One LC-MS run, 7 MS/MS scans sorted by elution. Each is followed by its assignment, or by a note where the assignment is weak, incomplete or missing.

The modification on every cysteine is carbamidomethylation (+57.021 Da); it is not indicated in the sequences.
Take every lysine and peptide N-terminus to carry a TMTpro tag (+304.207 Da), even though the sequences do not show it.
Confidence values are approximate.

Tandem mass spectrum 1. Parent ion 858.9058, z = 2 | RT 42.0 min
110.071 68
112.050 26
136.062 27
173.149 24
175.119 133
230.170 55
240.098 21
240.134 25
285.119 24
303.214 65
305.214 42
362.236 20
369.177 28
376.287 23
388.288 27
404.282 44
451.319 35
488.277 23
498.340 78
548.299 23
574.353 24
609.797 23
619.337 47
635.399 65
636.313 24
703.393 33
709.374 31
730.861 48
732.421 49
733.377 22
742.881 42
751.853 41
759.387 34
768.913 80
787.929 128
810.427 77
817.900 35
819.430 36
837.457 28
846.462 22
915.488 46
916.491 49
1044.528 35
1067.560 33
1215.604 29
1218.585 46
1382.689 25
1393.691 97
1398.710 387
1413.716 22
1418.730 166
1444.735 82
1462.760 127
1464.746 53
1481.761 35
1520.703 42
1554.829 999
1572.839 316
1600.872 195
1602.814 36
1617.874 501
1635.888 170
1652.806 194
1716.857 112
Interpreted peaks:
immonium H	110.071
y(1)	175.119
tag ion	305.214
b(1)	362.236
b(3)-H3PO4	488.277
y(5)	636.313
y(6)-CH4SO	709.374
b(6)-H3PO4	733.377
b(7)-H3PO4	846.462
y(9)	1044.528
y(10)-CH4SO	1067.560
b(12)-H3PO4	1444.735
ID: GGS(ph)SASLHNSLM(ox)R, 55%; alternatively GGSS(ph)ASLHNSLM(ox)R, 35%
These differ only in where the modification sits.
Protein: Sodium/potassium/calcium exchanger 2 (Slc24a2, O54701)
Location: 332-344
Protein's organism: Rattus norvegicus

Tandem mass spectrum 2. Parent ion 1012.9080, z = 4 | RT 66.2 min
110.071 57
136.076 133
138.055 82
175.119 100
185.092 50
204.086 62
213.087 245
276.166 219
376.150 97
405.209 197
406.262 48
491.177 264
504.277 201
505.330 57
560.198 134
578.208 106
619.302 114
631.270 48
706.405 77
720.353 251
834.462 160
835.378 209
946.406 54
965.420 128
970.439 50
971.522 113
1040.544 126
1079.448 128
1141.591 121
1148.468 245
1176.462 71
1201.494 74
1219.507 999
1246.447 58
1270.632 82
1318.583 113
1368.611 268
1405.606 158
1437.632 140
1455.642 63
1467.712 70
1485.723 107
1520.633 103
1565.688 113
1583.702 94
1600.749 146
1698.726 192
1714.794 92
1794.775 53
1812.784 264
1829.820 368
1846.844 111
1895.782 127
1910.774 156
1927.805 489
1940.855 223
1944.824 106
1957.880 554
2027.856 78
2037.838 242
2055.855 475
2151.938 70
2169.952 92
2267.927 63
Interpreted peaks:
immonium H	110.071
immonium Y	136.076
y(1)	175.119
int. PD-CO	185.092
int. PD	213.087
y(2)	276.166
int. PDY	376.150
y(3)	405.209
b(1)	406.262
int. PDYD	491.177
y(4)	504.277
b(2)	505.330
int. PDYDS	578.208
y(5)	619.302
b(4)	706.405
y(6)	720.353
b(5)	834.462
y(7)	835.378
y(8)-H2O	946.406
b(6)	971.522
b(7)-H3PO4	1040.544
y(9)	1079.448
b(8)-H3PO4	1141.591
y(10)-H3PO4	1148.468
y(11)-H3PO4	1219.507
y(10)	1246.447
b(9)-H3PO4	1270.632
y(12)-H3PO4	1318.583
b(9)	1368.611
y(13)-H3PO4	1405.606
b(10)-H2O	1437.632
b(10)	1455.642
b(11)-H3PO4	1485.723
y(14)-H3PO4	1520.633
b(11)-H2O	1565.688
b(11)	1583.702
b(12)-H3PO4	1600.749
b(12)	1698.726
b(13)-H3PO4	1714.794
b(13)-H2O	1794.775
b(13)	1812.784
b(14)-H3PO4	1829.820
y(17)-H3PO4	1895.782
b(14)-NH3	1910.774
b(14)	1927.805
b(15)-H3PO4	1957.880
a(15)	2027.856
b(15)-H2O	2037.838
b(15)	2055.855
b(17)-H3PO4	2169.952
b(17)	2267.927
ID: TVSNQHS(ph)TESQDNDQPDYDSVAS(ph)DEDTDVETR, 90%; alternatively TVSNQHST(ph)ESQDNDQPDYDSVAS(ph)DEDTDVETR, 10%
These differ only in where the modification sits.
Error: +1.3 ppm
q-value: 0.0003
Protein: ARF GTPase-activating protein GIT2 (Git2, Q66H91)
Location: 375-406
Protein's organism: Rattus norvegicus
Residues the ladder does not order: S3-N4, S7-E9, P16-D17, Y18-A22, D24-E25

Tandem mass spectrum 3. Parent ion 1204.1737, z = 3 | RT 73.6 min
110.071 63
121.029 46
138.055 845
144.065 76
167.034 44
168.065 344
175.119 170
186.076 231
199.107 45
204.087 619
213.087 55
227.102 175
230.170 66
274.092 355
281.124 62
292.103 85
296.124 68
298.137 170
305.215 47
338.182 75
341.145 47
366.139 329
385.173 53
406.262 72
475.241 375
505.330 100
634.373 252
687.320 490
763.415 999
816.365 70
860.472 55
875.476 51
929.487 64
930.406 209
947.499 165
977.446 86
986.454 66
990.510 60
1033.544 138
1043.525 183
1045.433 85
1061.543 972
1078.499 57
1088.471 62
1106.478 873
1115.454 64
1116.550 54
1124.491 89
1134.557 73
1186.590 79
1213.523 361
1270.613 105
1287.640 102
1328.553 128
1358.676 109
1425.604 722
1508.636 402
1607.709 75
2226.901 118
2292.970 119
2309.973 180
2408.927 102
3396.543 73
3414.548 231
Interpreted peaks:
immonium H	110.071
y(1)	175.119
int. EP-CO	199.107
int. PD	213.087
int. EP	227.102
int. PEA	298.137
tag ion	305.215
y(2)	338.182
int. NPE	341.145
int. PEAS	385.173
b(1)	406.262
y(3)	475.241
b(2)	505.330
b(3)	634.373
y(5)	687.320
b(4)	763.415
y(6)	816.365
b(5)	860.472
b(6)-H2O	929.487
y(7)	930.406
b(6)	947.499
a(7)	1033.544
b(7)-H2O	1043.525
y(8)	1045.433
b(7)	1061.543
y(10)-H3PO4	1213.523
b(9)-NH3	1270.613
b(9)	1287.640
y(11)-H3PO4	1328.553
b(10)	1358.676
y(12)-H3PO4	1425.604
ID: TVEEPSNPEASSSTSVT(ph)PDVS(ph)DNEPDHYR, 30%; alternatively TVEEPSNPEASSSTS(ph)VTPDVS(ph)DNEPDHYR, 15%; alternatively TVEEPSNPEASS(ph)STSVTPDVS(ph)DNEPDHYR, 15%; alternatively TVEEPSNPEAS(ph)SSTSVTPDVS(ph)DNEPDHYR, 15%
These differ only in where the modification sits.

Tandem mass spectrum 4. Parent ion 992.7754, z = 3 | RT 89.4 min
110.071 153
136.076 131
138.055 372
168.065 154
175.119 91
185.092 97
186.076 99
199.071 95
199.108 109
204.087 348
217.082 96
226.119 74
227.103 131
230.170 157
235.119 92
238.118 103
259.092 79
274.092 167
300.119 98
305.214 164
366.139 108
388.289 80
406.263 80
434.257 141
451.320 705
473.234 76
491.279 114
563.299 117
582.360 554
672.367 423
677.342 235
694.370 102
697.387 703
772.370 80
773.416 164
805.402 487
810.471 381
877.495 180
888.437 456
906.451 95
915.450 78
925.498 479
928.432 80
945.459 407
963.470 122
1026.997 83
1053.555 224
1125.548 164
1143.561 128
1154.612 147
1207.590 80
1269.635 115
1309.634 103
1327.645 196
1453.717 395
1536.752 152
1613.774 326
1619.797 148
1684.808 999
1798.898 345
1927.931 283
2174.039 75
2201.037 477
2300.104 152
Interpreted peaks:
int. PS	185.092
int. DT-H2O	199.071
int. DT	217.082
int. PSD	300.119
tag ion	305.214
a(1)	406.263
b(1)	434.257
y(1)	451.320
b(2)	563.299
y(2)	582.360
b(3)	677.342
y(3)	697.387
b(4)	805.402
y(4)	810.471
b(5)-H2O	888.437
b(5)	906.451
y(5)	925.498
b(6)-H2O	945.459
b(6)	963.470
y(6)	1053.555
b(8)-H3PO4	1143.561
y(7)	1154.612
y(8)	1269.635
y(10)	1453.717
y(11)-H3PO4	1536.752
ID: EENQTGPT(ph)TT(ph)PSDTQDLDMK, 60%; alternatively EENQTGPTT(ph)T(ph)PSDTQDLDMK, 30%
These differ only in where the modification sits.
Protein: Paralemmin-1 (Palm, Q920Q0)
Location: 354-373
Protein's organism: Rattus norvegicus

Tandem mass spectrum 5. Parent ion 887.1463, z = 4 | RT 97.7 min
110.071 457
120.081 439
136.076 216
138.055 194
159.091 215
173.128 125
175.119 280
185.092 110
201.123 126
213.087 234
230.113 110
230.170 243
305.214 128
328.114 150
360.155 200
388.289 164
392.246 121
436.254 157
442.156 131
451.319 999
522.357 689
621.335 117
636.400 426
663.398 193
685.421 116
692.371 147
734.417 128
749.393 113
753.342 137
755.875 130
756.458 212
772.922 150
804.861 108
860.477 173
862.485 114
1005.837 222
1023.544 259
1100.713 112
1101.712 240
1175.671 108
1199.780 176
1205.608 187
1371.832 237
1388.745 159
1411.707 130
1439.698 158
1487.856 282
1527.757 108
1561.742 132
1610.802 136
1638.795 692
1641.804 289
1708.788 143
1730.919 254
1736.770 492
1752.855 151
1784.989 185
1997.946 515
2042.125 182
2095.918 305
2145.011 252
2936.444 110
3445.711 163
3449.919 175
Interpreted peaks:
immonium H	110.071
immonium F	120.081
tag ion	305.214
int. PDD	328.114
int. PFD	360.155
b(1)	436.254
int. PDDN	442.156
y(1)	451.319
y(2)	522.357
b(3)	621.335
y(3)	636.400
b(4)	692.371
b(5)	749.393
b(13)-H3PO4++	804.861
y(8)	1205.608
b(14)-H3PO4	1736.770
b(17)-H3PO4	2095.918
ID: MGQAGS(ph)TISNS(ph)HAQPFDFPDDNQNAK, 25%; alternatively MGQAGS(ph)TIS(ph)NSHAQPFDFPDDNQNAK, 25%; alternatively MGQAGS(ph)T(ph)ISNSHAQPFDFPDDNQNAK, 20%; alternatively MGQAGST(ph)ISNS(ph)HAQPFDFPDDNQNAK, 10%
These differ only in where the modification sits.

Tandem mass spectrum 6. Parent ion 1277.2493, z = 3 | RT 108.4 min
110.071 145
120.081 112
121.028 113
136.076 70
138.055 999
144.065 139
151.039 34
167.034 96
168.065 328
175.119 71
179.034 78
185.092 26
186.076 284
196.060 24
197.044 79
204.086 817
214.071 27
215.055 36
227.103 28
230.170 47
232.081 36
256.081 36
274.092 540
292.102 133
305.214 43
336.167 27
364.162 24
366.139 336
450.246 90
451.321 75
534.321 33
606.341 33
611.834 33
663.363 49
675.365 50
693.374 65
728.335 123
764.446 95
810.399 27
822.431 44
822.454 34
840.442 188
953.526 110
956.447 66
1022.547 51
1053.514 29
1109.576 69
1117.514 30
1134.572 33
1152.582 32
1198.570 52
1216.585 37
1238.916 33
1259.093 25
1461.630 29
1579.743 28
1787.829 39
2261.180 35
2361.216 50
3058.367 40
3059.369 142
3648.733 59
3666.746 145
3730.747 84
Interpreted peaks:
immonium H	110.071
immonium F	120.081
immonium Y	136.076
y(1)	175.119
tag ion	305.214
y(3)	450.246
b(3)	534.321
b(4)	663.363
y(5)	728.335
b(5)	810.399
y(7)	956.447
b(8)-CH4SO	1053.514
b(8)	1117.514
b(9)-CH4SO	1152.582
b(9)-H2O	1198.570
b(9)	1216.585
y(12)-H3PO4	1461.630
b(12)	1579.743
ID: SAAEM(ox)YGSVPEHPSPSPLLSSS(ph)FDLDYDFQR, 20%; alternatively SAAEM(ox)YGSVPEHPSPSPLLSS(ph)SFDLDYDFQR, 20%; alternatively SAAEM(ox)YGSVPEHPSPSPLLS(ph)SSFDLDYDFQR, 20%; alternatively SAAEM(ox)YGSVPEHPS(ph)PSPLLSSSFDLDYDFQR, 15%
These differ only in where the modification sits.

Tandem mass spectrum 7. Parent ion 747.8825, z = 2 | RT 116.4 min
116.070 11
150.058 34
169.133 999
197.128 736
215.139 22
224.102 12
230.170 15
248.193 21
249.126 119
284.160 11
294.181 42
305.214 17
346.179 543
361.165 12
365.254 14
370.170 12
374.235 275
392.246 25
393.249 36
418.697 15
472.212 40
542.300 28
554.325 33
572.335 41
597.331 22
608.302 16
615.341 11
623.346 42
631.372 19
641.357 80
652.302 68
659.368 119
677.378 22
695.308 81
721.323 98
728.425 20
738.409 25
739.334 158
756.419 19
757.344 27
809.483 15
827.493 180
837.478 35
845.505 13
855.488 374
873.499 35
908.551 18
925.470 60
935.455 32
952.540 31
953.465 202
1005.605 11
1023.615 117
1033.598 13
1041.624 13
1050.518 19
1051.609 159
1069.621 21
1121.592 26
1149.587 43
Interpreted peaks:
y(1)	150.058
int. PV-CO	169.133
int. PV	197.128
y(2)	249.126
int. SPV	284.160
int. PVP	294.181
tag ion	305.214
y(3)	346.179
int. PVPV	393.249
b(1)	472.212
y(5)	542.300
b(3)-H3PO4	572.335
b(3)-H2O	652.302
b(4)-H3PO4	659.368
b(4)-H2O	739.334
b(5)-H3PO4	756.419
b(4)	757.344
b(6)-H3PO4	855.488
a(6)	925.470
b(6)-H2O	935.455
b(7)-H3PO4	952.540
b(6)	953.465
b(7)	1050.518
b(8)-H3PO4	1051.609
a(8)	1121.592
b(8)	1149.587
ID: S(ph)PTSPVPVPVM, 98%
Error: -1.4 ppm
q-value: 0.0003
Protein: Protein kinase C gamma type (Prkcg, P63319)
Location: 687-697
Protein's organism: Rattus norvegicus
Residues the ladder does not order: P2-S4, P5-V6

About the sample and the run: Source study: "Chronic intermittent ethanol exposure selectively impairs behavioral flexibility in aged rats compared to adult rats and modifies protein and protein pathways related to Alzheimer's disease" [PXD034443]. The sample is from Rattus norvegicus. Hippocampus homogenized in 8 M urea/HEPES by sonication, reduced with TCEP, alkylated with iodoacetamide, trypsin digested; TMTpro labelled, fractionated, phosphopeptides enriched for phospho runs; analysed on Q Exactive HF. Recorded for this sample: material: hippocampus; time: young adult (8 weeks old at start); extract: phosphopeptide enrichment; tmt mix: ethanol gavage and water gavage rats; fraction: 3. Proteins were digested with trypsin. MS instrument: Q Exactive HF.